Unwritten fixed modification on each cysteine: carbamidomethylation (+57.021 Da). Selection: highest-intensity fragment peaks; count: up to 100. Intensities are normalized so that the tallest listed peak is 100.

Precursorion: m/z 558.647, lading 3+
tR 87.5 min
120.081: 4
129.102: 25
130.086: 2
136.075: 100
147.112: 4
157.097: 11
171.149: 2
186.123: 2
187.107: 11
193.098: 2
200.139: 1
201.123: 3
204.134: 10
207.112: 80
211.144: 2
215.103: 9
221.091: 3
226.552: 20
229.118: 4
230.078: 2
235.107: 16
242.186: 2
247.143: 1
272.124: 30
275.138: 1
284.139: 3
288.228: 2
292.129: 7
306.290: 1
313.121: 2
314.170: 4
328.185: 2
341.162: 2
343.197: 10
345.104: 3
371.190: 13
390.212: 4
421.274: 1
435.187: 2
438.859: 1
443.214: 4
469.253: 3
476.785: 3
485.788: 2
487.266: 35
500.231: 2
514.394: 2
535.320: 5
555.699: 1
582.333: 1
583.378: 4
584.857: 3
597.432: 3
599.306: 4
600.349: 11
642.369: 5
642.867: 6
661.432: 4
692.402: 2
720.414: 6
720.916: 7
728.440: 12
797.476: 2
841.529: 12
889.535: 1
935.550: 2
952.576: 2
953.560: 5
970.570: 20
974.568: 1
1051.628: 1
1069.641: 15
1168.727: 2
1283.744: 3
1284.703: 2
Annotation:
imm. Y	136.08
a2	207.11
y4	487.27
int GVD	272.12
y1-H2O	129.10
y8	970.57
b2	235.11
y9	1069.64
int GVDV	371.19
y6	728.44
y7	841.53
int GV	157.10
y2-NH3	187.11
y5	600.35
y2	204.13
int VD	215.10
b3	292.13
y13^2 13C	720.92
y13^2	720.41
b12^2	642.87
y9^2	535.32
y11^2	642.37
int VDV	314.17
y3	390.21
int VE	229.12
y1	147.11
int DVVE	443.21
y8-H2O^2	476.79
int YG	221.09
y10^2	584.86
int VE-CO	201.12
int PW	284.14
y11	1283.74
y4-H2O	469.25
int YGVD	435.19
int IK	242.19
int LP	211.14
y1-NH3	130.09
int YG-CO	193.10
y2-H2O	186.12
int PWG	341.16
y8^2	485.79
int VVE	328.19
y9-H2O	1051.63
Best match: AYGVDVVEIKLPWGK 99%
Modified residues: none | Intensity explained: 85% | Cleavages seen: 13 of 14 | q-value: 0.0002 | Source protein: Alanine--glyoxylate aminotransferase family protein (CBS1_01050, A0ABX5QQ07) | Protein positions: 99-113 | Organism: Fervidobacterium changbaicum | Precursor neutral mass: 1672.919 Da | Residues the ladder does not order: A1-Y2

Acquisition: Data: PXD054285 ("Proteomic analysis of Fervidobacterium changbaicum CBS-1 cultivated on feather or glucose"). In terms of species, the sample is from Fervidobacterium changbaicum. The enzyme used for digestion was trypsin. MS/MS acquired on Orbitrap Exploris 480.